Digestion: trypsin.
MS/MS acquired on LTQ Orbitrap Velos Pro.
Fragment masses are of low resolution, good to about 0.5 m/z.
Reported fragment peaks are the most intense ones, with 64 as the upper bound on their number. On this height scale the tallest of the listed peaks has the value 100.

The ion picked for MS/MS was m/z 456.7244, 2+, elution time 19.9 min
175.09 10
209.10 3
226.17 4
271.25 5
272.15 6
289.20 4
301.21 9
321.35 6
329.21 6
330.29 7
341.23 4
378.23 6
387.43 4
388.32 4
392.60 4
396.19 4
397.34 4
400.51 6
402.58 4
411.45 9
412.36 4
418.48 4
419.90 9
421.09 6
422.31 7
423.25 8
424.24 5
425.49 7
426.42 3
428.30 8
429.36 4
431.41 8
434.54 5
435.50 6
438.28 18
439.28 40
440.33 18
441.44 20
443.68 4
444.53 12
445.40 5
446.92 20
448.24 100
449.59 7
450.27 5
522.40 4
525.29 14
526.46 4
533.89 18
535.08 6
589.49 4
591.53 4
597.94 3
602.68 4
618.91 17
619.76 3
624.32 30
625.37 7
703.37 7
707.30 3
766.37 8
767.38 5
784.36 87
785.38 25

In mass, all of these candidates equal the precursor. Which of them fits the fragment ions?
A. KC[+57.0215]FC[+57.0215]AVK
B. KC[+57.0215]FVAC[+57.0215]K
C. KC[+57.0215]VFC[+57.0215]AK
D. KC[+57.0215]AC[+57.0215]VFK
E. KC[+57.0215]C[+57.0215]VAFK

Option: C; peptide: KC[+57.0215]VFC[+57.0215]AK. The number of matched b and y ions is 5 for A, 7 for B, 9 for C, 6 for D and 7 for E.

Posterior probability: 95%
Fragment annotation:
784.36: y6
624.32: y5
785.38: y6 isotope
525.29: y4
766.37: b6
625.37: y5 isotope
272.15: b2-NH3
378.23: y3
271.25: b2-H2O
526.46: y4 isotope
289.20: b2
388.32: b3